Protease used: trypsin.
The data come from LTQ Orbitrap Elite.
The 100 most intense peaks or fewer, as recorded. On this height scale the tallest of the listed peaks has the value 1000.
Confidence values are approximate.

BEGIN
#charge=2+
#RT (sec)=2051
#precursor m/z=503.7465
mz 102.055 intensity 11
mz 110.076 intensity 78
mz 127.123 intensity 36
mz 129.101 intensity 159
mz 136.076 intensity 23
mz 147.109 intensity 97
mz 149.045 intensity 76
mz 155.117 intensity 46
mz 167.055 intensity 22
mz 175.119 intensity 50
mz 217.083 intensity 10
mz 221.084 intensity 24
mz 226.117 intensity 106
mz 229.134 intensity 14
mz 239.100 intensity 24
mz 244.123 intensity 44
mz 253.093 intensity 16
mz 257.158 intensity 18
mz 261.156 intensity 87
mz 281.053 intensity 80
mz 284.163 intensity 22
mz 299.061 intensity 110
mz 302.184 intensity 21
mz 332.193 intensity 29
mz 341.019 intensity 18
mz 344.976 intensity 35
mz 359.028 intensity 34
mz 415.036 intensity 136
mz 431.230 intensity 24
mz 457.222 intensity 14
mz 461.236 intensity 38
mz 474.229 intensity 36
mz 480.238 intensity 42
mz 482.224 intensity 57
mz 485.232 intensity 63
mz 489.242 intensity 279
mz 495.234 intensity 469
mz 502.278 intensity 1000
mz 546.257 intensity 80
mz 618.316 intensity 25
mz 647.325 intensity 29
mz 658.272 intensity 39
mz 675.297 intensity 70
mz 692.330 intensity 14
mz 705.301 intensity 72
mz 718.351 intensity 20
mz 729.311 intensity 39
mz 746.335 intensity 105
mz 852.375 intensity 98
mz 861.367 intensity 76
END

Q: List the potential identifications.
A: [+26.0157]-KFEDEANK 90%

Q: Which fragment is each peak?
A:
m/z 102.055: Imm-E
m/z 127.123: a1
m/z 129.101: y1-H2O
m/z 155.117: b1
m/z 261.156: y2
m/z 302.184: b2
m/z 332.193: y3
m/z 431.230: b3
m/z 461.236: y4
m/z 495.234: p-NH3^2+
m/z 546.257: b4
m/z 658.272: b5-NH3
m/z 675.297: b5
m/z 705.301: y6
m/z 729.311: b6-NH3
m/z 746.335: b6
m/z 852.375: y7